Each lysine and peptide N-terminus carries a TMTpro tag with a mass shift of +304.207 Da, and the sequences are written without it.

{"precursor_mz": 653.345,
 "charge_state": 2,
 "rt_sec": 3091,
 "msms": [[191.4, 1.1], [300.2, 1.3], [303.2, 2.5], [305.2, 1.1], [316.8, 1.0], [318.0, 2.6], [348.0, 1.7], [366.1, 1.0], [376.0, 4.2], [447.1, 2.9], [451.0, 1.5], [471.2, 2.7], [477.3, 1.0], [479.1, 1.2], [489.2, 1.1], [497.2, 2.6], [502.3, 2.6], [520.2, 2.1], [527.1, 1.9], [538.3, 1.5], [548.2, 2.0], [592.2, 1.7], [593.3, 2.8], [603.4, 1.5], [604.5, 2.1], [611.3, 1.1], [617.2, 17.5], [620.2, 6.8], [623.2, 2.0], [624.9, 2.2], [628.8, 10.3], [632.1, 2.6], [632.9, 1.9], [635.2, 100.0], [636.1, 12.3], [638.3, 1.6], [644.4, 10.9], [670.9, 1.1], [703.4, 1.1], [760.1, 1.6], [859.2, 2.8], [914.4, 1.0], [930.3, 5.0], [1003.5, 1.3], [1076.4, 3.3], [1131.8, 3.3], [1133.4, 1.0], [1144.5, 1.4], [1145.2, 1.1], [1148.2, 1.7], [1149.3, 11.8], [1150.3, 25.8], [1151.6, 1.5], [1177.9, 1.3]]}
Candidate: AAGQAGNEAGR
Confidence in the match: 85%
Formula: C46[13C]7H89N17[15N]2O19
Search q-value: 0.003
Protein's organism: Homo sapiens
Specificity: one end was not made by the enzyme
Order not shown by the fragments: G3-Q4, A5-E8, A9-R11
Peak annotations:
303.2: y3
859.2: y9
930.3: y10
376.0: b1
447.1: b2
632.1: b4
644.4: prec-18^2

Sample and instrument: The sample material stems from Homo sapiens. The study examines how the acetyltransferase KAT8 acts within the NSL and MSL complexes in human cells. For this interactome part, FLAG-tagged NSL complex members (KANSL2, KANSL3, KAT8) were immunoprecipitated from THP-1 cells and compared with parental THP-1 cells, four replicates each, multiplexed with TMTpro. Experimental condition: strain: THP-1; material: cells, anti-FLAG immunoprecipitate; treatment: anti-FLAG pull-down; mixed bait: parental, FLAG-KANSL2, FLAG-KANSL3, FLAG-KAT8. The digesting enzyme was trypsin. Fragmentation by CID; spectra measured on Orbitrap Fusion Lumos. MS2 resolution: low (0.5 m/z tolerance).